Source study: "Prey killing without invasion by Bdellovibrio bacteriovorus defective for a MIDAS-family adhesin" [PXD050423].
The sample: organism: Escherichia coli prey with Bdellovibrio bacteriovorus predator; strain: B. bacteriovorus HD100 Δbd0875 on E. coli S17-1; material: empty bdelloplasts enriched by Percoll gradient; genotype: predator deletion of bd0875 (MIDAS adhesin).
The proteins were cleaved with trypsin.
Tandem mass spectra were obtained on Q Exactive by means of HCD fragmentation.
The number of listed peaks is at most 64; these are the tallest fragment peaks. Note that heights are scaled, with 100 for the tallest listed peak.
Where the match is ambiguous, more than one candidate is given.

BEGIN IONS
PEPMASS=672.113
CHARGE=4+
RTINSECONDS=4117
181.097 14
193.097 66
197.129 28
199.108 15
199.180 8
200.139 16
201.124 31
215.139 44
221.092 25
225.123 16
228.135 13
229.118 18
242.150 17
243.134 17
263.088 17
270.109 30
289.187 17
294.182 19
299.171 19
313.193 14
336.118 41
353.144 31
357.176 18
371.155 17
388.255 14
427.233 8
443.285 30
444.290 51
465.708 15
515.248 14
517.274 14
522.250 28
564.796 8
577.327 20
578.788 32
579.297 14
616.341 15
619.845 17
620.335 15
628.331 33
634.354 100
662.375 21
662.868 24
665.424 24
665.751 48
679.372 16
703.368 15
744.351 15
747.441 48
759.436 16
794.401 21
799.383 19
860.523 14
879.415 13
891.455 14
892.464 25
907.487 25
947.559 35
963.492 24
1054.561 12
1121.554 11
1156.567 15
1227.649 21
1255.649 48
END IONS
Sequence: C(cam)RKPSDADILVPGDTISLIGTTSLR 0.90
Chemical formula: C114H197N33O39S | Explained intensity: 32% | Bonds covered: 10 of 24 | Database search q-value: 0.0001 | Measured neutral mass: 2684.423 Da | Order taken from the database: C1-D6, A7-D8, P12-I16, T21-R25
Assigned peaks:
  270.109 internal PGD
  371.155 internal PSDA
  465.708 b8++
  522.250 b9++
  577.327 y5+
  578.788 b10++
  616.341 y6-H2O+
  628.331 b11++
  634.354 y6+
  744.351 b6+
  747.441 y7+
  860.523 y8+
  947.559 y9+
  1156.567 b10+
  1227.649 a11+
  1255.649 b11+